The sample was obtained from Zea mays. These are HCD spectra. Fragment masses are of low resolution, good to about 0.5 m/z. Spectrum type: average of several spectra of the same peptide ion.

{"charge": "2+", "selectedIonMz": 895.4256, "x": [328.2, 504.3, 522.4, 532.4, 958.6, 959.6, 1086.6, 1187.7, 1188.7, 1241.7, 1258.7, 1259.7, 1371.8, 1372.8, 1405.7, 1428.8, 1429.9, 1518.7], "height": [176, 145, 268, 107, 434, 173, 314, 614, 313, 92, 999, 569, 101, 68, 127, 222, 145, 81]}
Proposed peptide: SNC[+57.0215]GIATQSWYHIPR
Confidence: 99%
PTMs: carbamidomethylation on C3; Chemical formula: C78H116N24O23S; Calculated mass: 1788.8366 Da; Matched intensity: 96%; Bond coverage: 9 of 14
Matched peaks: a5 (504.3); y4 (522.4); b5 (532.4); y7 (958.6); y7 isotope (959.6); y8 (1086.6); y9 (1187.7); y9 isotope (1188.7); y10-NH3 (1241.7); y10 (1258.7); y10 isotope (1259.7); y11 (1371.8); y11 isotope (1372.8); b12 (1405.7); y12 (1428.8); y12 isotope (1429.9); b13 (1518.7)